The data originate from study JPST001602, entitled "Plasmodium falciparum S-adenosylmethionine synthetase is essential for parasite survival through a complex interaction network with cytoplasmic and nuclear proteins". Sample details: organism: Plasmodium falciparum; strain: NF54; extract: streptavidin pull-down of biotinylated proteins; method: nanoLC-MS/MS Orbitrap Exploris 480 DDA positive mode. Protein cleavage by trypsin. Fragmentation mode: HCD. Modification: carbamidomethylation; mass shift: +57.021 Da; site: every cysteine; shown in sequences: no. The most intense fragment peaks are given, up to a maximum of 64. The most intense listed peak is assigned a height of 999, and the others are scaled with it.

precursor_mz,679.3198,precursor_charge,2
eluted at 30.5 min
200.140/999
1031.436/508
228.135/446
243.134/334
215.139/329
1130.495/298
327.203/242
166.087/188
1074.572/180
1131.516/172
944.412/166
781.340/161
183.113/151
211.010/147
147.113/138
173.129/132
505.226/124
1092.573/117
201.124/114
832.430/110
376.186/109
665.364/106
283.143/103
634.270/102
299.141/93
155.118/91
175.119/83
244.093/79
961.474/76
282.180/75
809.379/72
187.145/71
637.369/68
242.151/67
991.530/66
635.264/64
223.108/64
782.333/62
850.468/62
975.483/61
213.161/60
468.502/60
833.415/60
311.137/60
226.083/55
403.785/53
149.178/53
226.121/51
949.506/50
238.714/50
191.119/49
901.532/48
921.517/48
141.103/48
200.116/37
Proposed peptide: NLVSYFEENDK [99%]
Modified residues: none; Monoisotopic mass: 1356.6198 Da; Error: +3.9 ppm; Intensity explained: 45%; Bond coverage: 7 of 10
Fragment ions: 147.113 is y1; 200.140 is a2; 213.161 is LV internal; 226.083 is EN-H2O internal; 228.135 is b2; 244.093 is EN internal; 327.203 is b3; 376.186 is y3; 505.226 is y4; 634.270 is y5; 781.340 is y6; 1031.436 is y8; 1130.495 is y9